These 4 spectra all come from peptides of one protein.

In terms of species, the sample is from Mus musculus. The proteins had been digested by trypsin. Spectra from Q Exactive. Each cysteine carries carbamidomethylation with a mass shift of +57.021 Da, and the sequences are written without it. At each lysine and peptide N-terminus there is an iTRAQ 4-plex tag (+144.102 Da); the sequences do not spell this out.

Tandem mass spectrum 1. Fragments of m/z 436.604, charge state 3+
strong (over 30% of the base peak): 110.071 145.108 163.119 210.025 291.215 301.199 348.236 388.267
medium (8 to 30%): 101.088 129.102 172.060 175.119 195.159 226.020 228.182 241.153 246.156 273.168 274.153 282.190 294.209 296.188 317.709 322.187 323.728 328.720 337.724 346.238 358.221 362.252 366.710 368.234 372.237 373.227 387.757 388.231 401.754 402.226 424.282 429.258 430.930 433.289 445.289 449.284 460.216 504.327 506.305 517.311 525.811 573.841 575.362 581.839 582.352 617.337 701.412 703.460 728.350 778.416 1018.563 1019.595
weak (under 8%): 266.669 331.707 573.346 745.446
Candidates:
  LKGSQGTGK, probability 0.99
Assignments:
145.108  intact tag
291.215  y1
294.209  b3^2+
328.720  b4-H2O^2+
337.724  b4^2+
348.236  y2
401.754  b5^2+
430.930  parent-NH3^3+
449.284  y3
506.305  y4
525.811  y8^2+
617.337  y5-NH3
778.416  y7

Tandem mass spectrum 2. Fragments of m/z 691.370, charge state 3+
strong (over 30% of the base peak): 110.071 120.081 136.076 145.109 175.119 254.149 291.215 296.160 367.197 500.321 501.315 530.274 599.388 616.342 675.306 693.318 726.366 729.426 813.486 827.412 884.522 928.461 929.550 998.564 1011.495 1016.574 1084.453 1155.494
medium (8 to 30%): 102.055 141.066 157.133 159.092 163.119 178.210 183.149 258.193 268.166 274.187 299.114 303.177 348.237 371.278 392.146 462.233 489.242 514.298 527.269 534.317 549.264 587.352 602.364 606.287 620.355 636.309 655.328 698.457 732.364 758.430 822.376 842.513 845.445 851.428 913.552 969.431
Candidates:
  IIEVVDAIM(ox)TTAQSHQR, probability 0.99
Assignments:
102.055  imm E
110.071  imm H
145.109  intact tag
175.119  y1
258.193  b1
303.177  y2
371.278  b2
500.321  b3
527.269  y4
599.388  b4
655.328  y5
698.457  b5
726.366  y6
813.486  b6
827.412  y7
884.522  b7
928.461  y8
1011.495  y9-CH4SO

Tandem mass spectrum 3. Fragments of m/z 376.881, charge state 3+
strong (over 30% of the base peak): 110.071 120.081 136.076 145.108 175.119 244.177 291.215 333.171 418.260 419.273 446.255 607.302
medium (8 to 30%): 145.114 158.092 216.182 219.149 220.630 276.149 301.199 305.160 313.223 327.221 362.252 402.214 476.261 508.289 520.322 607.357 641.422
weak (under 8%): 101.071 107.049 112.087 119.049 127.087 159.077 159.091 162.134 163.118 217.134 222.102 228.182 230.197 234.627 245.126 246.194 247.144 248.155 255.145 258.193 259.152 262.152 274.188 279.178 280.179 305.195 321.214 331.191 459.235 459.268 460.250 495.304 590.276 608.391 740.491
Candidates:
  MGIYTGAK, probability 0.99
Assignments:
136.076  imm Y
145.108  intact tag
248.155  a1
274.188  y1-NH3
276.149  b1
291.215  y1
333.171  b2
362.252  y2
418.260  a3
419.273  y3
446.255  b3
520.322  y4

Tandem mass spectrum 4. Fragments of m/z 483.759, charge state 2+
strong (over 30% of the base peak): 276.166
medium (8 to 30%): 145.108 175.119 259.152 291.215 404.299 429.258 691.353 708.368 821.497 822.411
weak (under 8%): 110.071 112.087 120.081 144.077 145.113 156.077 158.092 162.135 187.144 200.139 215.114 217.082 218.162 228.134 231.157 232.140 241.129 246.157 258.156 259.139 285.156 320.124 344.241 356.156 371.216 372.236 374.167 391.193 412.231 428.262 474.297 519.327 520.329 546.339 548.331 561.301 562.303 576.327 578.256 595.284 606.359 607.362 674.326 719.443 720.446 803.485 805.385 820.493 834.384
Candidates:
  NLGFDTR, probability 0.99
Assignments:
112.087  imm R-NH3
120.081  imm F
145.108  intact tag
158.092  y1-NH3
175.119  y1
217.082  internal DT
231.157  a1
258.156  y2-H2O
259.139  y2-NH3
259.152  b1
276.166  y2
320.124  internal GFD
344.241  a2
372.236  b2
374.167  y3-NH3
391.193  y3
412.231  b3-NH3
429.258  b3
548.331  a4
576.327  b4
578.256  y5-NH3
595.284  y5
674.326  b5-NH3
691.353  b5
708.368  y6

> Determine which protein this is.
ATP-dependent 6-phosphofructokinase, platelet type (Pfkp, Q9WUA3).

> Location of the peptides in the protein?
MGIYTGAK (48-55), IIEVVDAIMTTAQSHQR (193-209), NLGFDTR (294-300), LKGSQGTGK (700-708).

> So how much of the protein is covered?
5% of the protein: 41 of 784 residues.